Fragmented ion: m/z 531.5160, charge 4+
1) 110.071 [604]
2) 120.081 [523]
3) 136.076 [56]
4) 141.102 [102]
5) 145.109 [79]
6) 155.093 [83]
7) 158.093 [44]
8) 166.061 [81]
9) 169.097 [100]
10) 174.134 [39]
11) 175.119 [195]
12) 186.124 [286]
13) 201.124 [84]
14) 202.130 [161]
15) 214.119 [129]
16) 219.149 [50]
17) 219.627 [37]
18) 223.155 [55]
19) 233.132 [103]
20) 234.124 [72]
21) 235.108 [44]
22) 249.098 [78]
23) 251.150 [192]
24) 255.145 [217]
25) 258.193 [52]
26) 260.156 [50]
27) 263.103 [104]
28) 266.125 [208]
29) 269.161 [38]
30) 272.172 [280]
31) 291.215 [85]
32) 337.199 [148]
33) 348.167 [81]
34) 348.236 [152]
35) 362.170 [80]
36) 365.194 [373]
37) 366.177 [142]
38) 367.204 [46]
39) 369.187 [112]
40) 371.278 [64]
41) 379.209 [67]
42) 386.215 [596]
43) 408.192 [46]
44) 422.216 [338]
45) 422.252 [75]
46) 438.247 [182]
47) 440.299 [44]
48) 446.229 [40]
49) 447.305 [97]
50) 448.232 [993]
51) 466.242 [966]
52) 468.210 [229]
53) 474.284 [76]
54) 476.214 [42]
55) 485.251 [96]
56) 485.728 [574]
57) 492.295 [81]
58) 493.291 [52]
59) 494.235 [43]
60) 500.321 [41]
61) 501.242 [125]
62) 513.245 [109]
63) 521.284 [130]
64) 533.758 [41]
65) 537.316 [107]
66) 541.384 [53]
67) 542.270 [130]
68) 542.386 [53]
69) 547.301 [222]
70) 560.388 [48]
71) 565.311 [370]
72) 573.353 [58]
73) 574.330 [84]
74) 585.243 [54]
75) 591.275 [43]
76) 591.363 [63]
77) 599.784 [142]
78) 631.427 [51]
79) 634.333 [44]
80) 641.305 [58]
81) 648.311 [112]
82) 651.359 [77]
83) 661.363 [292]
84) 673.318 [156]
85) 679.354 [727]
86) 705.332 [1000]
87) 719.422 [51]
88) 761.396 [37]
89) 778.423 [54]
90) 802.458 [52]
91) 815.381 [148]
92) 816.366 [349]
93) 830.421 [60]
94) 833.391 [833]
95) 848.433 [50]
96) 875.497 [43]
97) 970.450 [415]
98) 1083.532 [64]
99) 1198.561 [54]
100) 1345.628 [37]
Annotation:
175.119 → y1
272.172 → y2
386.215 → y3
501.242 → y4
648.311 → y5
705.332 → y6
833.391 → y7
970.450 → y8
485.728 → y8++
1083.532 → y9
542.270 → y9++
1198.561 → y10
599.784 → y10++
1345.628 → y11
673.318 → y11++
202.130 → b1
365.194 → b2
466.242 → b3
565.311 → b4
679.354 → b5
778.423 → b6
158.093 → y1-NH3
255.145 → y2-NH3
369.187 → y3-NH3
815.381 → y7-H2O
816.366 → y7-NH3
408.192 → y7-H2O++
533.758 → y9-NH3++
591.275 → y10-NH3++
448.232 → b3-H2O
547.301 → b4-H2O
761.396 → b6-NH3
174.134 → a1
337.199 → a2
438.247 → a3
537.316 → a4
651.359 → a5
186.124 → internal VN-CO
201.124 → internal TV
214.119 → internal VN
223.155 → internal IH-CO
235.108 → internal FD-CO
251.150 → internal IH
263.103 → internal FD
266.125 → internal HQ
362.170 → internal VFD
366.177 → internal DIH
379.209 → internal IHQ
476.214 → internal NVFD
494.235 → internal DIHQ
513.245 → internal FDIH
110.071 → imm(H)
120.081 → imm(F)
136.076 → imm(Y)
145.109 → whole tag
Likeliest peptide: (+144.10)-GYTVNVFDIHQGFDNPR, 0.99
PTMs: an iTRAQ 4-plex tag on the N-terminus
Theoretical neutral mass: 2122.0354 Da
Precursor mass error: -0.2 ppm
Matched intensity: 78%
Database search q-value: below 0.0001
Source protein: Sterol-4-alpha-carboxylate 3-dehydrogenase, decarboxylating (Nsdhl, Q9R1J0)
Organism: Mus musculus
Neutral mass: 2122.035 Da
Residues the ladder does not order: none

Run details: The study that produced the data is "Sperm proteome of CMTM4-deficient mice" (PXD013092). This sample is of Mus musculus origin. Conditions of this sample: material: sperm; itraq mix: Cmtm4 knockout and wild type. Peptides were produced with trypsin as the protease. Acquisition was done on Q Exactive.